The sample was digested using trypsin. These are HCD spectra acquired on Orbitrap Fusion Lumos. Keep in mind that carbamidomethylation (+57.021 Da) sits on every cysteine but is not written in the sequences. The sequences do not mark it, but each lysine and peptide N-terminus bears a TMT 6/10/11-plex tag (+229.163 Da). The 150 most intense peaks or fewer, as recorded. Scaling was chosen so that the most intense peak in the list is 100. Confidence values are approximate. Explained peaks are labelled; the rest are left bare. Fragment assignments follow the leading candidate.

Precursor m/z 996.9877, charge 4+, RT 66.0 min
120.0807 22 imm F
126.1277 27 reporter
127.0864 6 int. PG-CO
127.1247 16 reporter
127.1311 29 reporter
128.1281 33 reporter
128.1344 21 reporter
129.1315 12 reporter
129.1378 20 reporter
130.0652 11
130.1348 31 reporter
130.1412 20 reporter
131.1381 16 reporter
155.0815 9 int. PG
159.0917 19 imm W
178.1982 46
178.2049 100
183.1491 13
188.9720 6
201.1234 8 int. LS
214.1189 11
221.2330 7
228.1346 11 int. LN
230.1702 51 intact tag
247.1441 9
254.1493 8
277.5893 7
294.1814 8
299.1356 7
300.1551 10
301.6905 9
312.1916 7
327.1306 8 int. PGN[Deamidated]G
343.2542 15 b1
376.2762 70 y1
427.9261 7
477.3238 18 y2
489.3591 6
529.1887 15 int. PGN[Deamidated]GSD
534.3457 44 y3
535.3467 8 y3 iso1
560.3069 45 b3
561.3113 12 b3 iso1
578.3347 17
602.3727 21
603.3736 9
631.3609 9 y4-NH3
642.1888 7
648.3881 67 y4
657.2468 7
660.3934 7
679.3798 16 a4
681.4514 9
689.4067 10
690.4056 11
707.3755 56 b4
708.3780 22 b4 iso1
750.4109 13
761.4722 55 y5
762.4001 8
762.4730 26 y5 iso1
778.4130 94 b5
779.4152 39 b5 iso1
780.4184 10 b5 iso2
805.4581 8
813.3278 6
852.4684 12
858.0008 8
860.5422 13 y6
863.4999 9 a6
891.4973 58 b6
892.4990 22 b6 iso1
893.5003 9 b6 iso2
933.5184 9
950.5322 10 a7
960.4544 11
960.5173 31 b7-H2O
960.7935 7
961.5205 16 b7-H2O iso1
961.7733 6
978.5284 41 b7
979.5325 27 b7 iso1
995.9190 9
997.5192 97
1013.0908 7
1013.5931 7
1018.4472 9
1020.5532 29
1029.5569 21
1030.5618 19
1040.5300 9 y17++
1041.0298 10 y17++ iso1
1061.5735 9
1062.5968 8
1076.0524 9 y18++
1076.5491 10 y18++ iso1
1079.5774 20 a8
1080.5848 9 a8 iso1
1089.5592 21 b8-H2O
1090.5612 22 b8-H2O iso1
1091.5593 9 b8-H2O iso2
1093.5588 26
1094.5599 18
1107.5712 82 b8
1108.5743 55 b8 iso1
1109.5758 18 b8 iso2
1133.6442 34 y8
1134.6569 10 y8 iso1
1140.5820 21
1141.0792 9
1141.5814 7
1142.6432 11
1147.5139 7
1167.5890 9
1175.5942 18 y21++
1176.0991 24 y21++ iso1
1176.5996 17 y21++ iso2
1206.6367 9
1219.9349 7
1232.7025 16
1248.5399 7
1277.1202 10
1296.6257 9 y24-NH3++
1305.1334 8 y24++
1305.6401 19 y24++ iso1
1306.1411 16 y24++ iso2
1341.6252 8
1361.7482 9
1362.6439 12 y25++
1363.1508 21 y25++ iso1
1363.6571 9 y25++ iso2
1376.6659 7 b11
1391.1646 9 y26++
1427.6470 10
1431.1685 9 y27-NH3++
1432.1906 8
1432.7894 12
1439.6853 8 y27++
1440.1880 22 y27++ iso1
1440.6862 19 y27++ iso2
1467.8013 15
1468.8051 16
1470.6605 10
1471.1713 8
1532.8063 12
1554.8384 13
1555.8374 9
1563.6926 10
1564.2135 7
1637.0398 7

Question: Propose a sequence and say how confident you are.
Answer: IGCFALSEPGN[Deamidated]GSDAGAASTTAREEGDSWVLNGTK
Match confidence: 95%

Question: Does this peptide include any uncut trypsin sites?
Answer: Cleavage was missed after R23, for a total of 1.

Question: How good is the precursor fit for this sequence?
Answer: Error in ppm: +0.1 (calculated m/z 996.9876).

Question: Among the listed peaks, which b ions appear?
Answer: b1, b3, b4, b5, b6, b7, b8 and b11.